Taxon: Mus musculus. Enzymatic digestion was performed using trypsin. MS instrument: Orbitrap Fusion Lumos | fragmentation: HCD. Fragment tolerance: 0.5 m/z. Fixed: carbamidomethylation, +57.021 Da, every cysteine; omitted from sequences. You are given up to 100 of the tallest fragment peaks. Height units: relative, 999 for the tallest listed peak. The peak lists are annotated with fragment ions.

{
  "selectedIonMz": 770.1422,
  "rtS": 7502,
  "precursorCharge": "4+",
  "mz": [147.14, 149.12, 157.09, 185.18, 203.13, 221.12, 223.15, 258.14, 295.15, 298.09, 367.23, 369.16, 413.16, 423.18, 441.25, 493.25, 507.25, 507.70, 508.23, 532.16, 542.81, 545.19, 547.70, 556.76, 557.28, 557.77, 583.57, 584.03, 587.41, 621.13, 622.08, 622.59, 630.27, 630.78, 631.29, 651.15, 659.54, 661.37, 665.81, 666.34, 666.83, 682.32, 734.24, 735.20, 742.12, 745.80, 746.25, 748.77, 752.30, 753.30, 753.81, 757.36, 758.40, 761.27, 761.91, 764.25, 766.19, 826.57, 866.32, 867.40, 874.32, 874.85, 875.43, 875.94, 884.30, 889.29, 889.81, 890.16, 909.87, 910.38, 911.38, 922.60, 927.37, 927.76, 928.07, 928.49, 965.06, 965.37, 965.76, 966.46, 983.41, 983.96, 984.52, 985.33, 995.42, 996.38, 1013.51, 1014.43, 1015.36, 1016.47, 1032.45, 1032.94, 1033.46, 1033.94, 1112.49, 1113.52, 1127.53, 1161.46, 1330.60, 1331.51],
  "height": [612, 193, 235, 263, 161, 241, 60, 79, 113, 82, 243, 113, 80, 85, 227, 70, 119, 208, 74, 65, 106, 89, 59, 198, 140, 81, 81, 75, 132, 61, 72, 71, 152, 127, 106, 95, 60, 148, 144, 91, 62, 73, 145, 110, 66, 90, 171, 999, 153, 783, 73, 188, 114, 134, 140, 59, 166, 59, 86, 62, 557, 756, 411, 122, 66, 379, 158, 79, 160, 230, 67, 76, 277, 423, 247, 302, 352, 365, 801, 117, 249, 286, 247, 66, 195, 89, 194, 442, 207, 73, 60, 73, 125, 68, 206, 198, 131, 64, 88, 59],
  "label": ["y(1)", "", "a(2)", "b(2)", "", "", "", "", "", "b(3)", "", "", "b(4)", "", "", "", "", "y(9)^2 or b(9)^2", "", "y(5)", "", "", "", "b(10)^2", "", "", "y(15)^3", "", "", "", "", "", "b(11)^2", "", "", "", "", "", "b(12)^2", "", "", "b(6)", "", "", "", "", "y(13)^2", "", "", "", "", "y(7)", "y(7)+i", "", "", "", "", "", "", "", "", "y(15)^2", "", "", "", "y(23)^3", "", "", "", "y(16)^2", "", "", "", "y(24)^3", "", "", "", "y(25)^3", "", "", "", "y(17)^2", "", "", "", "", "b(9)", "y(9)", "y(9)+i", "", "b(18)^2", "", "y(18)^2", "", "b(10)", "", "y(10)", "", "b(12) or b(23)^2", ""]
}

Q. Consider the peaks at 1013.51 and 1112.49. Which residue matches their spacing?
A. Spacing 98.98 -> valine (V), residue mass 99.07.

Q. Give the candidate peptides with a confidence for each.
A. SPLDLRPSFVFAPCPHELPCPQLNASK
Confidence in the match: confident, 99%

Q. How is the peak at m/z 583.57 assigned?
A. It is y(15)^3 at m/z 583.57: the last 15 residues (PCPHELPCPQLNASK), charge 3+.

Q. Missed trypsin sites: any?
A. It has none.

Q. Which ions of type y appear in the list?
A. y1, y5, y7, y9, y10, y13, y15, y16, y17, y18, y23, y24 and y25.